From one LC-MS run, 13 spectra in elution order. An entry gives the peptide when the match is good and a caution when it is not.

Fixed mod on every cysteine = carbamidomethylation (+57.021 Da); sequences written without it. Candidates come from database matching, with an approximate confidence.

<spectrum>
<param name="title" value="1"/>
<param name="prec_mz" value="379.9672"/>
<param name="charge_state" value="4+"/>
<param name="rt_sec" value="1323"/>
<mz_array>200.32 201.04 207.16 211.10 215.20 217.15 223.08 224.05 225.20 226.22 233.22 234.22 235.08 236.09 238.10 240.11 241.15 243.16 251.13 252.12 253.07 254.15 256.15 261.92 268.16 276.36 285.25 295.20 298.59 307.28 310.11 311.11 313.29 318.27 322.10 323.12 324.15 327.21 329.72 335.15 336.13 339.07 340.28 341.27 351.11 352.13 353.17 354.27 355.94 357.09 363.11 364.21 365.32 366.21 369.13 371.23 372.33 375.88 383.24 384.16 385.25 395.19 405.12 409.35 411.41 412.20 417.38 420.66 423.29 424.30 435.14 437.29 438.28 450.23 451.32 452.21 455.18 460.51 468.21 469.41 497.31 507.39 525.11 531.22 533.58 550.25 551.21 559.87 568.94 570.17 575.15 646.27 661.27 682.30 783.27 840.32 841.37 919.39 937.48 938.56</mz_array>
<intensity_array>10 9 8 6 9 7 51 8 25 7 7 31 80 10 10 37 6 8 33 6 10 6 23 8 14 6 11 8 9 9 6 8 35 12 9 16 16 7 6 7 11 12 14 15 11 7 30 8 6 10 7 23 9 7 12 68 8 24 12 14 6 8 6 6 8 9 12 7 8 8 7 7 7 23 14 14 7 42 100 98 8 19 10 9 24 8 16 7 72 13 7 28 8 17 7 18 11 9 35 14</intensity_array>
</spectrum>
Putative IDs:
* GQ(-nh3)VLAKPGTITPHSK (prob. 70%)
* another sequence or form (prob. 30%)
Matched peaks: 234.22 y2, 240.11 a3, 268.16 b3, 285.25 y5(2+), 313.29 y9(3+), 339.07 b7(2+), 371.23 y3, 372.33 y3+i, 420.66 y8(2+), 435.14 b5-17, 450.23 y4-18 or y13(3+), 452.21 b5, 468.21 y4, 533.58 y10(2+), 551.21 y5-18, 568.94 y11(2+), 682.30 y6, 783.27 y7, 840.32 y8, 841.37 y8+i, 937.48 y9, 938.56 y9+i

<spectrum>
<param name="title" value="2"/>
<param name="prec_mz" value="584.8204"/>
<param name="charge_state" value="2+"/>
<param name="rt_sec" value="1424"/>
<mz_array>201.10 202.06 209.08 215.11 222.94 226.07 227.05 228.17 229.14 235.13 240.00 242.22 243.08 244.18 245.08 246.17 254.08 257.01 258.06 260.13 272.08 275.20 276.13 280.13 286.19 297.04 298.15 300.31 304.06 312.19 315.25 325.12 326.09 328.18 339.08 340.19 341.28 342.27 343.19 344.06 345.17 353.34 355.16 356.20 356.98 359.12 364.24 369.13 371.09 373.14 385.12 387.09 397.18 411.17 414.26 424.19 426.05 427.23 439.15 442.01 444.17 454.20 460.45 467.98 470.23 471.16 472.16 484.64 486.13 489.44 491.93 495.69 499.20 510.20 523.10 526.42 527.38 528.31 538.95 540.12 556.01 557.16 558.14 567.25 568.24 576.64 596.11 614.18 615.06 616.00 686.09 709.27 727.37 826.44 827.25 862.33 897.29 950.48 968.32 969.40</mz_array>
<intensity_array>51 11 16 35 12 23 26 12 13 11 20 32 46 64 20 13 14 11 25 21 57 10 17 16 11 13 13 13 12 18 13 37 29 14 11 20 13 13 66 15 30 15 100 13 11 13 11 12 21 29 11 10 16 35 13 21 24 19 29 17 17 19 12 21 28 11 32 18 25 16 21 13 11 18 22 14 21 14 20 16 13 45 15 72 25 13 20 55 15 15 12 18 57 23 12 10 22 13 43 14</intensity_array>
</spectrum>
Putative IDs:
* TVAAVLGSN(deam)HAK (prob. 60%)
* another sequence or form (prob. 40%)
Matched peaks: 201.10 b2, 244.18 a3, 254.08 b3-18, 272.08 b3, 325.12 b4-18, 343.19 b4, 355.16 y3, 356.20 y3+i, 414.26 a5, 424.19 b5-18, 470.23 y4, 471.16 y4+i, 557.16 y5, 558.14 y5+i, 614.18 y6, 615.06 y6+i, 709.27 y7-18, 727.37 y7, 826.44 y8, 827.25 y8+i, 950.48 y10-18, 968.32 y10, 969.40 y10+i

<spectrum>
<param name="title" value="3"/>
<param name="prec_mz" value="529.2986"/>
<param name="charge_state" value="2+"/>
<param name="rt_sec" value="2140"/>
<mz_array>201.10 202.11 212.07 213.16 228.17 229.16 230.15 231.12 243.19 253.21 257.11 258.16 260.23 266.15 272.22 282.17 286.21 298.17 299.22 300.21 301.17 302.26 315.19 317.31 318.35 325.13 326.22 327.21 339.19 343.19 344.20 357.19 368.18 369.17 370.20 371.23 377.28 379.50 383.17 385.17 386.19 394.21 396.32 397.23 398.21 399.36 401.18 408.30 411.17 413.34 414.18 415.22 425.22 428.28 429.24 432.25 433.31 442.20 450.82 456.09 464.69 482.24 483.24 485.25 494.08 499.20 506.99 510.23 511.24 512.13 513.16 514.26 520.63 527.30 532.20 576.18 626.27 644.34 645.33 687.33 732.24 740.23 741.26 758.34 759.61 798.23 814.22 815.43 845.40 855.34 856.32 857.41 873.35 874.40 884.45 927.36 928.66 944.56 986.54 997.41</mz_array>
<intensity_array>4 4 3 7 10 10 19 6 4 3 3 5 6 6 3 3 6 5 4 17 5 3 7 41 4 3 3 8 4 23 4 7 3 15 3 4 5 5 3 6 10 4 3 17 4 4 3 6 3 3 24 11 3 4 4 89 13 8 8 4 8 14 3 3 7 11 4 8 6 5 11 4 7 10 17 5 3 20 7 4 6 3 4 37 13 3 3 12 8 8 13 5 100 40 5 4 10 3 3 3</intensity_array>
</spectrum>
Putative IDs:
* ALDNIVN(deam)GIK (prob. 98%)
Matched peaks: 243.19 y2-17, 260.23 y2, 272.22 a3, 282.17 b3-18, 300.21 b3, 317.31 y3, 386.19 a4, 397.23 b4-17, 398.21 b4-17+i, 414.18 b4, 432.25 y4, 433.31 y4+i, 510.23 b5-17, 527.30 b5, 626.27 b6, 644.34 y6, 645.33 y6+i, 758.34 y7, 873.35 y8, 874.40 y8+i, 986.54 y9

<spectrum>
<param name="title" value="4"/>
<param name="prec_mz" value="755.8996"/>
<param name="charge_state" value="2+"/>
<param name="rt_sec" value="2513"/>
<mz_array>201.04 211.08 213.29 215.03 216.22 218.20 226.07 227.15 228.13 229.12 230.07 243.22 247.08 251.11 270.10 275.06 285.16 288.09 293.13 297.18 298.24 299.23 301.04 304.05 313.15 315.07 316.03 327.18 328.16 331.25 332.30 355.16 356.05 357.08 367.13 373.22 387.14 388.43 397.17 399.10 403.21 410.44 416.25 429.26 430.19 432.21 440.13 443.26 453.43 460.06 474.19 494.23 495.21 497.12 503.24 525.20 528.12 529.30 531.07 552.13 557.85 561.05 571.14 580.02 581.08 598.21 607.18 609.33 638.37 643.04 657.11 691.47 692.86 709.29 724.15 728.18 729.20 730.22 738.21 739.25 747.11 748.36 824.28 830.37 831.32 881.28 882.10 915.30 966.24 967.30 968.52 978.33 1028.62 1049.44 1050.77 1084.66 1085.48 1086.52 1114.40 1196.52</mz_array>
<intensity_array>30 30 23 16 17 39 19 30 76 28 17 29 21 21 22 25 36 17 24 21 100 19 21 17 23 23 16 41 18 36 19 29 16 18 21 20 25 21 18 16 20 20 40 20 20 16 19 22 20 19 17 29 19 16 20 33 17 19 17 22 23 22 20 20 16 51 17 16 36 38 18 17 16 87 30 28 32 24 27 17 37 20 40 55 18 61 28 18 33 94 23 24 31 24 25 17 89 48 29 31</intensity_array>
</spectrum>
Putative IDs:
* VVVQGFGN(deam)AGSYLAK (prob. 99%)
Matched peaks: 218.20 y2, 270.10 a3, 298.24 b3, 313.15 y3-18, 331.25 y3, 494.23 y4, 638.37 y6, 709.29 y7, 747.11 precursor-18(2+), 824.28 y8, 881.28 y9, 882.10 y9+i, 1028.62 y10, 1085.48 y11, 1086.52 y11+i

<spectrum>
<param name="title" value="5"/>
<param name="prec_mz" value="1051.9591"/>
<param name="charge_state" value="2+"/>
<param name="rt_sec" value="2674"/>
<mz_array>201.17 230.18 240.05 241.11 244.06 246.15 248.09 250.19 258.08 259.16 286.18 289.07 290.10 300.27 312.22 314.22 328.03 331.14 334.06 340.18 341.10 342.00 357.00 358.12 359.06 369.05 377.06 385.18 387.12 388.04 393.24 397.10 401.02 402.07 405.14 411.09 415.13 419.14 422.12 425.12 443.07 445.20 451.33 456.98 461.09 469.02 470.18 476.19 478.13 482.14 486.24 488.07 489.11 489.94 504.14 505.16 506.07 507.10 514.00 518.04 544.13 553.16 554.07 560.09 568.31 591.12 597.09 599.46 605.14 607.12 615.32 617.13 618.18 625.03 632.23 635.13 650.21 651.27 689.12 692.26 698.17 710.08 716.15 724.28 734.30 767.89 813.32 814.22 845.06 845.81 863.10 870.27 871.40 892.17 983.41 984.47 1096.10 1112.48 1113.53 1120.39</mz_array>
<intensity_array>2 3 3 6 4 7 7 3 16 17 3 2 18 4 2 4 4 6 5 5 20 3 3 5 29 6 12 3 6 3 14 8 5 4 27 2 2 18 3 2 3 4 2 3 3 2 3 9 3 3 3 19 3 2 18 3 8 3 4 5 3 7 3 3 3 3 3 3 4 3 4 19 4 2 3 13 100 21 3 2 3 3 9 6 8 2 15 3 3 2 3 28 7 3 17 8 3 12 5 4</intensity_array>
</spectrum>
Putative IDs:
* ESCEEVEQELGYPCFVK (prob. 99%)
Matched peaks: 246.15 y2, 359.06 b3-18, 377.06 b3, 393.24 y3, 478.13 a4, 488.07 b4-18, 489.11 b4-18+i, 506.07 b4, 507.10 b4+i, 553.16 y4, 607.12 a5, 617.13 b5-18, 618.18 b5-18+i, 632.23 y5-18, 635.13 b5, 650.21 y5, 651.27 y5+i, 716.15 b6-18, 734.30 b6, 813.32 y6, 814.22 y6+i, 870.27 y7, 871.40 y7+i, 983.41 y8, 984.47 y8+i, 1112.48 y9, 1113.53 y9+i, 1120.39 b9

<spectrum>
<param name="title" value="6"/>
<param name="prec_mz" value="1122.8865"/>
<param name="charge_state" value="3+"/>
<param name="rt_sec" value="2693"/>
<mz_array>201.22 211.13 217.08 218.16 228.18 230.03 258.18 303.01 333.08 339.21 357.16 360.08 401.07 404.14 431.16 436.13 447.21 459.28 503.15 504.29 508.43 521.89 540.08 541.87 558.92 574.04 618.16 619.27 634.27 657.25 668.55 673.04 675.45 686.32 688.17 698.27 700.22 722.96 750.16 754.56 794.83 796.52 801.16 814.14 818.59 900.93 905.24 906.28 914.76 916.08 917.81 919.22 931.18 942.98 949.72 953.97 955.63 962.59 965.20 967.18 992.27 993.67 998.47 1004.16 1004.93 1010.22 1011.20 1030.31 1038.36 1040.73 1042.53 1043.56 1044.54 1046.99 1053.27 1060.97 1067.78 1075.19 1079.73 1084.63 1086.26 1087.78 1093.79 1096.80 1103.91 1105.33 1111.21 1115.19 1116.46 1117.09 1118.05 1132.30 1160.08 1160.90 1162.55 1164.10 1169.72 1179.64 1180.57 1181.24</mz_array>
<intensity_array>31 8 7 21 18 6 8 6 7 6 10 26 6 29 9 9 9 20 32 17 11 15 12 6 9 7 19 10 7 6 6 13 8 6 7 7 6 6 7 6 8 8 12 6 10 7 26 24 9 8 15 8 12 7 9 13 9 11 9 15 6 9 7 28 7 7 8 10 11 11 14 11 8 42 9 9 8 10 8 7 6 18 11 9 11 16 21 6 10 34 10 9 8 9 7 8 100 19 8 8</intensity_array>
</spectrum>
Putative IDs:
* EVKPFDVVDYRPSNSPLENHHGVMDVWAK at M+1 (prob. 45%)
* EVKPFDVVDYRPSNSPLEN(deam)HHGVMDVWAK (prob. 30%)
* EVKPFDVVDYRPSN(deam)SPLENHHGVMDVWAK (prob. 15%)
The 1 Da shift has two readings: isotope or deamidation.
Matched peaks (best match): 201.22 a2, 218.16 y2, 339.21 b3-18, 357.16 b3, 404.14 y3, 436.13 b4-18, 503.15 y4, 521.89 y9(2+), 618.16 y5, 619.27 y5+i, 698.27 b6-18, 905.24 y8, 916.08 b16(2+), 917.81 y16(2+), 1042.53 y9, 1043.56 y9+i, 1046.99 y27(3+), 1087.78 y19(2+), 1179.64 y10, 1180.57 y10+i

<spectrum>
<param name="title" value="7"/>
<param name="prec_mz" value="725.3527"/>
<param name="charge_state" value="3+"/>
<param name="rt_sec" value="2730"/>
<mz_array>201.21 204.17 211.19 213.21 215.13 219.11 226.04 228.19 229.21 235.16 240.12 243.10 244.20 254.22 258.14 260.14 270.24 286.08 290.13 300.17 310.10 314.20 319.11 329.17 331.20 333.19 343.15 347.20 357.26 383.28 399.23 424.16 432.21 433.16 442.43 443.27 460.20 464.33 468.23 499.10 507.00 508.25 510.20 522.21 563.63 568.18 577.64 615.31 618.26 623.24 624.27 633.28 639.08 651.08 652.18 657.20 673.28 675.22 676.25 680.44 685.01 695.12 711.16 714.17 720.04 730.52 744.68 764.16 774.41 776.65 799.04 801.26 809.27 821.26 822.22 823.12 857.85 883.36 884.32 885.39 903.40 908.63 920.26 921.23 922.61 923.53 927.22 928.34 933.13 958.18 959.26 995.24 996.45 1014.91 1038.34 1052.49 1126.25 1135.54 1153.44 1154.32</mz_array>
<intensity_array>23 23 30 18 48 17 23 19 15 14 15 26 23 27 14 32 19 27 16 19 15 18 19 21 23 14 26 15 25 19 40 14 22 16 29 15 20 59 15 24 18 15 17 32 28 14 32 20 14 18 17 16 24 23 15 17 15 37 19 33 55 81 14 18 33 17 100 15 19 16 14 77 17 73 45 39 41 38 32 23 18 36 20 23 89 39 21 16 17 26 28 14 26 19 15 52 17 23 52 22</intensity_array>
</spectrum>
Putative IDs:
* RPN(deam)TDELGLEQVGIEMTDR (prob. 45%)
* RPNTDELGLEQ(deam)VGIEMTDR (prob. 25%)
* R(cit)PNTDELGLEQVGIEMTDR (prob. 10%)
* another sequence or form (prob. 20%)
The doubt is over which residue is modified.
Matched peaks (best match): 226.04 a2, 254.22 b2, 290.13 y2, 499.10 b9(2+), 522.21 y4, 563.63 b10(2+), 568.18 b5-17, 651.08 y5, 714.17 b6, 764.16 y6, 809.27 b7-18, 821.26 y7, 822.22 y7+i, 903.40 y16(2+) or y8-17, 920.26 y8

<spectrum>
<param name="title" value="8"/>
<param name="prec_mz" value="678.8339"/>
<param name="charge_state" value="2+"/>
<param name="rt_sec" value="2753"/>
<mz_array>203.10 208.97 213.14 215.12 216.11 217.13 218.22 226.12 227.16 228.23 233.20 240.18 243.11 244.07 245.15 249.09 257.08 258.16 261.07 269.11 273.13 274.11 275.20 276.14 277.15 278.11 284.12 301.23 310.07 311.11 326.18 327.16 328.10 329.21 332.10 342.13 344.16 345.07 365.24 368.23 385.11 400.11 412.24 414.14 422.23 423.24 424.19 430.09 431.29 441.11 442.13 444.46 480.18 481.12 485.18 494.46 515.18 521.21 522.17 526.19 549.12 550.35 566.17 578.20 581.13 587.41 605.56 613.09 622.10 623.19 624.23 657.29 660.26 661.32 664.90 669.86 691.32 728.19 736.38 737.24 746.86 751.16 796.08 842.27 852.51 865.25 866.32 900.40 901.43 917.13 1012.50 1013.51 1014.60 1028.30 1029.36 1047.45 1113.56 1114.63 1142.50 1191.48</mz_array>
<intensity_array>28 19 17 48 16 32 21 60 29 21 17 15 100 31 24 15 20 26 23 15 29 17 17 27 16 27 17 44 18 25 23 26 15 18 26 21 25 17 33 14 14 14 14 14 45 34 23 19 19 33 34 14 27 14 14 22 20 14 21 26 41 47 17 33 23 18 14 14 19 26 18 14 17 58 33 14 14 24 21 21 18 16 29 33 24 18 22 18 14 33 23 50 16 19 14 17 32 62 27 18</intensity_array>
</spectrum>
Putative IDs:
* ITNWNFTN(deam)FAK (prob. 90%)
Matched peaks: 215.12 b2, 301.23 a3, 311.11 b3-18, 329.21 b3, 365.24 y3, 480.18 y4, 515.18 b4, 581.13 y5, 669.86 precursor-18(2+), 728.19 y6, 842.27 y7, 1028.30 y8, 1029.36 y8+i, 1142.50 y9

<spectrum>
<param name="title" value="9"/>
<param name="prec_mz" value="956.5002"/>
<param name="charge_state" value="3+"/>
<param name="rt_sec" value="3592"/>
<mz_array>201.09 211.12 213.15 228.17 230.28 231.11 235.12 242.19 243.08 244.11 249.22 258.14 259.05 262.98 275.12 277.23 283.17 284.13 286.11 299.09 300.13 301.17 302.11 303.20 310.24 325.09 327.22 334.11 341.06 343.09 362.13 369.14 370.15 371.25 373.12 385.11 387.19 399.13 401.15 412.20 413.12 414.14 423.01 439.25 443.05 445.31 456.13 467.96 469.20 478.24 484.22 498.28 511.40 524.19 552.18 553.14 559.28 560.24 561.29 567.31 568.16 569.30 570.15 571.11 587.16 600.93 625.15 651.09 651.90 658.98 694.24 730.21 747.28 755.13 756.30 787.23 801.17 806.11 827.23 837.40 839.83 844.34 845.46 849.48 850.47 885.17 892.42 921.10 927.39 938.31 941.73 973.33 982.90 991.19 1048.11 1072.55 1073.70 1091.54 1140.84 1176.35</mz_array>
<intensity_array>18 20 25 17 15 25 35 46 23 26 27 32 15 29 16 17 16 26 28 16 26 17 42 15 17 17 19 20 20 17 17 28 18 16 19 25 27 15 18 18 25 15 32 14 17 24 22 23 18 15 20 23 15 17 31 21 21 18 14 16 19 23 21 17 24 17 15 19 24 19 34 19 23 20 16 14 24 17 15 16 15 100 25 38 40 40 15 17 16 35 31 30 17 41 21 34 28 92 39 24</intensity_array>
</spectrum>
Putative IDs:
* DGITEAVSIVLAPHFSTFSVQSYNKR at M+1 (prob. 95%)
Matched peaks: 258.14 a3, 286.11 b3, 369.14 b4-18, 387.19 b4, 569.30 b6-18, 587.16 b6, 801.17 y13(2+), 849.48 y14(2+), 885.17 y15(2+), 941.73 y16(2+), 991.19 y17(2+), 1091.54 y19(2+) or b21-18(2+), 1140.84 y20(2+), 1176.35 y21(2+)

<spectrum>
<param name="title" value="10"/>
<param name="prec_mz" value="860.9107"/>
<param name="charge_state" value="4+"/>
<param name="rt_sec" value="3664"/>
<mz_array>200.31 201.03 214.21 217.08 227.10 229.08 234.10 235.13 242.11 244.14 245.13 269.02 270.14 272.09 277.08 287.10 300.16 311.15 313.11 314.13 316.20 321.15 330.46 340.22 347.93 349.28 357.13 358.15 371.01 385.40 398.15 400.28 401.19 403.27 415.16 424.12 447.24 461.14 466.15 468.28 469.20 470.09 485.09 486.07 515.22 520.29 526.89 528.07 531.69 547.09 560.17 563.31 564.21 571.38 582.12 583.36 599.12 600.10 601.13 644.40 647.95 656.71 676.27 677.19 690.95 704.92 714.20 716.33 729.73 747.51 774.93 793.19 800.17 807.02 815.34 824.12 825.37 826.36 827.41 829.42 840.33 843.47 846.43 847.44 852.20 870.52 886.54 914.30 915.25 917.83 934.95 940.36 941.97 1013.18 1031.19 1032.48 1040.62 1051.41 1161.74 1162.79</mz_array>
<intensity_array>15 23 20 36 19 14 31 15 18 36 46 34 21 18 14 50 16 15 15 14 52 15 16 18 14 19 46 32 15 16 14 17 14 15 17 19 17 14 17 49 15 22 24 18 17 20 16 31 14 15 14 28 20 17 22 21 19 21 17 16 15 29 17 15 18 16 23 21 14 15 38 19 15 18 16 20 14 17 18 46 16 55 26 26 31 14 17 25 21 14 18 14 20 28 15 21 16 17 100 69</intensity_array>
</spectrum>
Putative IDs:
* AQSAQIQDIYPLSHMQEGMLFHSLMDFSSK at M+1 (prob. 85%)
* AQSAQIQ(deam)DIYPLSHMQEGMLFHSLMDFSSK (prob. 5%)
The 1 Da shift has two readings: isotope or deamidation.
Matched peaks (best match): 217.08 y2-17, 234.10 y2, 287.10 b3, 321.15 y3, 468.28 y4, 714.20 y6, 774.93 y20(3+), 825.37 b8-17, 827.41 y7, 829.42 y21(3+), 914.30 y8, 1013.18 y17(2+), 1051.41 y9, 1161.74 y20(2+)

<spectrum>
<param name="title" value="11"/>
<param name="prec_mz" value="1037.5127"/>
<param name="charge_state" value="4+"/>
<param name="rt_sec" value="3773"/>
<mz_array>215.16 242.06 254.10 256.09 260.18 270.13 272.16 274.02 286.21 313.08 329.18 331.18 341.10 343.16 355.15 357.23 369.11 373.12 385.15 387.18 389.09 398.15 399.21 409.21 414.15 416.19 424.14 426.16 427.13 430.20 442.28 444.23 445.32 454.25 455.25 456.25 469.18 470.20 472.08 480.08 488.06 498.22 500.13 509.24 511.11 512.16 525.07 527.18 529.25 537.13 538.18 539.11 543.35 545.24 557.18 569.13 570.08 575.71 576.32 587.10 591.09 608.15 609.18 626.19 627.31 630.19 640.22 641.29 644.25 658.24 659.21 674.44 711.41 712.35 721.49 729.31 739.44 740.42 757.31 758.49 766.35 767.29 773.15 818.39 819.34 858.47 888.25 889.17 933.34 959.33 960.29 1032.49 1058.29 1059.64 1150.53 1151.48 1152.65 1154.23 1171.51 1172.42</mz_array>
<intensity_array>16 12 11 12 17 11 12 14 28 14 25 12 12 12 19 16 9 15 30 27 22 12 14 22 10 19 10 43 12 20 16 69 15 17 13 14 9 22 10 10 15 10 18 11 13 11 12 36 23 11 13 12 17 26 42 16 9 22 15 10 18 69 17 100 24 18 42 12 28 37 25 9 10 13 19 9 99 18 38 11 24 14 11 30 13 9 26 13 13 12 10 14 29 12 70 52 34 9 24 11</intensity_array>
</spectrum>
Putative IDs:
* TINIDTGCVFGNQLTGFRFPEIETVSVPSSLPYDESR at M+1 (prob. 70%)
* another sequence or form (prob. 30%)
Matched peaks: 215.16 b2, 329.18 b3, 442.28 b4, 527.18 y9(2+), 557.18 b5, 658.24 b6, 766.35 y6, 767.29 y6+i, 1150.53 y10, 1151.48 y10+i

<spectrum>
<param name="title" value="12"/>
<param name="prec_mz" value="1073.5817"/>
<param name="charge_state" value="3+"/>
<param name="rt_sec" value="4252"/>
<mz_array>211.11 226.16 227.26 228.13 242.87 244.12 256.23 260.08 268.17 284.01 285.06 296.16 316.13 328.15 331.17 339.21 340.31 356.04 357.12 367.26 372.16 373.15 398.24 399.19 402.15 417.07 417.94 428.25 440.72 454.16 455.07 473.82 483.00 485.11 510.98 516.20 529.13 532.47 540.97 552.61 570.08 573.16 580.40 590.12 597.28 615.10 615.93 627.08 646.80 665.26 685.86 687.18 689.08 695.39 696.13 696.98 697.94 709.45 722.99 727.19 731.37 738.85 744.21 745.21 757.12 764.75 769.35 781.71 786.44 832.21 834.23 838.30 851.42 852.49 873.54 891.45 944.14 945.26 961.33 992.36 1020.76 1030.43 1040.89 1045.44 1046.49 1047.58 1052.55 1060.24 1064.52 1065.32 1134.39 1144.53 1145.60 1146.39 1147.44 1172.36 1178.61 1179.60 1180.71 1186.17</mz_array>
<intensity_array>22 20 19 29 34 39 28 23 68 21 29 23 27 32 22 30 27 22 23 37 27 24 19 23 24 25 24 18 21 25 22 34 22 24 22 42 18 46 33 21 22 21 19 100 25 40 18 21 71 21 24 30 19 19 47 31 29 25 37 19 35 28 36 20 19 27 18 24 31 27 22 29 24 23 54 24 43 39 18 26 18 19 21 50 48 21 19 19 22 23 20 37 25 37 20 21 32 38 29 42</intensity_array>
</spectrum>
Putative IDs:
* RVPTPNVSLVDLVAELNQEVTAEEVNAALK (prob. 99%)
Matched peaks: 256.23 b2, 260.08 y2, 331.17 y3, 402.15 y4, 454.16 b4, 516.20 y5, 532.47 b10(2+), 597.28 y6-18, 615.10 y6, 615.93 y6+i, 665.26 b6, 696.13 b13(2+), 731.37 b14(2+), 744.21 y7, 745.21 y7+i, 851.42 b8, 873.54 y8, 1045.44 y10, 1144.53 y11, 1145.60 y11+i, 1178.61 b11

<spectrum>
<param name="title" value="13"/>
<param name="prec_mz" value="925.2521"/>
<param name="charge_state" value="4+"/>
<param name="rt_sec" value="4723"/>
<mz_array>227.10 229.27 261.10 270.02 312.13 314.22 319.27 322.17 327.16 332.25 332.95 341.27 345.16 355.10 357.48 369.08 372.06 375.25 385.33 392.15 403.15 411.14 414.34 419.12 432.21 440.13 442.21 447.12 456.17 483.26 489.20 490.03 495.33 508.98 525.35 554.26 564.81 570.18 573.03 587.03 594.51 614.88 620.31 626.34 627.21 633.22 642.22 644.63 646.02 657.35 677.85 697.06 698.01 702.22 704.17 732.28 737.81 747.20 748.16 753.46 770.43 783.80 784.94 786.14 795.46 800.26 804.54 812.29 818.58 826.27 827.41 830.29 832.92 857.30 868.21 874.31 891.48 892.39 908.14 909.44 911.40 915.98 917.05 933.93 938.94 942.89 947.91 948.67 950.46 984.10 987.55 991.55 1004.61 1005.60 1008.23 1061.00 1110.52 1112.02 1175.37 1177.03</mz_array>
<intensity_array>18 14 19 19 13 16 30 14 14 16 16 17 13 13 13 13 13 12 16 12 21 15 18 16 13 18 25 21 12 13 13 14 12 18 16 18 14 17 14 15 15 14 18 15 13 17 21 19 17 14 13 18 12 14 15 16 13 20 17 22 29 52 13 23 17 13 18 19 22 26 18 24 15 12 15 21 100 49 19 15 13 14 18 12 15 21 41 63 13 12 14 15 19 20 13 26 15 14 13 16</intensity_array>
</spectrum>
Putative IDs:
* EVDKATAEALHNIFLEIIIAPSFSQEALDVLTAK at M+1 (prob. 75%)
* another sequence or form (prob. 25%)
Matched peaks: 229.27 b2, 319.27 y3, 432.21 y4, 525.35 b5-18, 697.06 b13(2+), 891.48 b16(2+), 947.91 b17(2+), 1004.61 b18(2+)

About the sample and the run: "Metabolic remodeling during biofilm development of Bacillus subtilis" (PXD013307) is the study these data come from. The sample originates from Bacillus subtilis subsp. subtilis NCIB 3610 = ATCC 6051 = DSM 10. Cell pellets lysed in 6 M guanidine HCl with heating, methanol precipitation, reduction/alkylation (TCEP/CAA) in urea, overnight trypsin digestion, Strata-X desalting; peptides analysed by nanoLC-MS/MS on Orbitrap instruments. Experimental condition: strain: NCIB 3610; material: pellicle biofilm cells; time: 32 h. Protease: trypsin. For these spectra the fragmentation method was HCD. Expect fragment mass errors of up to 0.5 m/z.